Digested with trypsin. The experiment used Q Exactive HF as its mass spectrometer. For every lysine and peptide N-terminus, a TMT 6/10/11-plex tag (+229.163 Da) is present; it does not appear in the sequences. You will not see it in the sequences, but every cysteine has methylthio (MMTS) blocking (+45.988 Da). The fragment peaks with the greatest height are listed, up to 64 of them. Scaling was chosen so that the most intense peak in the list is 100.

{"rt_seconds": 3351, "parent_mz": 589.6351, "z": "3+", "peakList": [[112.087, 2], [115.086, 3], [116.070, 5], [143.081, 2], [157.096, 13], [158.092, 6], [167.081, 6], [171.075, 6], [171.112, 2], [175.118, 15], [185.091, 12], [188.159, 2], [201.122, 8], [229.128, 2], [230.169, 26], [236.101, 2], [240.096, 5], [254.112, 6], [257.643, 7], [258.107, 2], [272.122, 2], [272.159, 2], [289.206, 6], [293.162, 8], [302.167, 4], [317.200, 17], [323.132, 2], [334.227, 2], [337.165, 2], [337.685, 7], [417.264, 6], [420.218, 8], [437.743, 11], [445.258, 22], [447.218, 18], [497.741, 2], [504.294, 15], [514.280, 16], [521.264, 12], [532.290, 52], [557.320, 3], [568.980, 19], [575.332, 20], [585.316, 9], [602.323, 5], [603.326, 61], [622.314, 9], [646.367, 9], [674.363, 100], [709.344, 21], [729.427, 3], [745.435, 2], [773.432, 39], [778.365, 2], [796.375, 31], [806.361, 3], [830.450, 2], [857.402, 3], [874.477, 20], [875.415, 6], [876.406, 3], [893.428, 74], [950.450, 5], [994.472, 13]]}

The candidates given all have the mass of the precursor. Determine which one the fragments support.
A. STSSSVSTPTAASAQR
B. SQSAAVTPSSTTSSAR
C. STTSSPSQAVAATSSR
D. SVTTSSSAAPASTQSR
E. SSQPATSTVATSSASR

(B)
Number of matched b and y ions: 5 for A, 17 for B, 3 for C, 2 for D and 4 for E.

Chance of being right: 90%
Peak assignments:
- 175.118: y1
- 420.218: y4
- 521.264: y5
- 622.314: y6
- 709.344: y7
- 796.375: y8
- 893.428: y9
- 447.218: y9^2
- 994.472: y10
- 497.741: y10^2
- 317.200: b1
- 445.258: b2
- 532.290: b3
- 603.326: b4
- 674.363: b5
- 773.432: b6
- 874.477: b7
- 158.092: y1-NH3
- 229.128: y2-NH3
- 778.365: y8-H2O
- 875.415: y9-H2O
- 876.406: y9-NH3
- 514.280: b3-H2O
- 585.316: b4-H2O
- 289.206: a1
- 417.264: a2
- 504.294: a3
- 575.332: a4
- 646.367: a5
- 745.435: a6
- 115.086: int. AA-CO
- 143.081: int. AA
- 157.096: int. PS-CO
- 167.081: int. PS-H2O
- 171.112: int. AV
- 185.091: int. PS
- 201.122: int. VT
- 254.112: int. PSS-H2O
- 272.122: int. PSS
- 272.159: int. AVT
- 112.087: imm R-NH3
- 230.169: intact tag